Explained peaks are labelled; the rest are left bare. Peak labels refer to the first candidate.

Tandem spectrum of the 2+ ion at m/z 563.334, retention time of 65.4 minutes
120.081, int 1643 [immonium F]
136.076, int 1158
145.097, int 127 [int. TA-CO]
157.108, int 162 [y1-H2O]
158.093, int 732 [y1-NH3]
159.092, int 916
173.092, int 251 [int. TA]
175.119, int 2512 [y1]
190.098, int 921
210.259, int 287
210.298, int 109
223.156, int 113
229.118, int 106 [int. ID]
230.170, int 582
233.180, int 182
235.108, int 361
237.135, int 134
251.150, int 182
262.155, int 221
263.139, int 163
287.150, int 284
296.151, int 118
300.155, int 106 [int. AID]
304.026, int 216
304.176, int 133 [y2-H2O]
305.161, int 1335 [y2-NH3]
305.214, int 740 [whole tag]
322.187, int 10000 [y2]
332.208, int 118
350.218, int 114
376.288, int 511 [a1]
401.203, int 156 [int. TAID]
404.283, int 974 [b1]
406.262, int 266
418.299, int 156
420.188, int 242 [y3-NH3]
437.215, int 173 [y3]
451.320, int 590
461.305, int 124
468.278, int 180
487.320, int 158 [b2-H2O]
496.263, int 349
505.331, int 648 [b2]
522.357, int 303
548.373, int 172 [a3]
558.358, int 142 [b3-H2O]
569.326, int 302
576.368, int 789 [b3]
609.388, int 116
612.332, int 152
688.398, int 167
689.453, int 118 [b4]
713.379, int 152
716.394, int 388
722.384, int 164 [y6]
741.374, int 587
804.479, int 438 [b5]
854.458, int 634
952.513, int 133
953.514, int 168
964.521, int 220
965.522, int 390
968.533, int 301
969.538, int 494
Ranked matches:
- (tmtpro)-VTAIDFR (very high, 99%)
Formula: C45[13C]7H85N11[15N]2O14 | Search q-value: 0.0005 | Protein: Electrogenic aspartate/glutamate antiporter SLC25A13, mitochondrial (Slc25a13, F1LZW6) | Location: 178-184 | Organism: Rattus norvegicus | Order taken from the database: none

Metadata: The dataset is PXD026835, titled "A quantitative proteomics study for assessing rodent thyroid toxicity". Species sampled: Rattus norvegicus. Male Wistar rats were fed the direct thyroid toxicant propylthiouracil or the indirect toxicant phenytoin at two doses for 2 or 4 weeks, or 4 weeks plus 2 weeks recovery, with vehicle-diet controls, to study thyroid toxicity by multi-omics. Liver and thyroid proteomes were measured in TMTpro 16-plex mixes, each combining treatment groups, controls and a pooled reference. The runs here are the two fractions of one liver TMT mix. The sample: strain: Wistar (RjHan:WI), male; material: liver; fraction: 1. Digestion of the proteins employed trypsin. MS/MS on Q Exactive HF, fragmentation by HCD.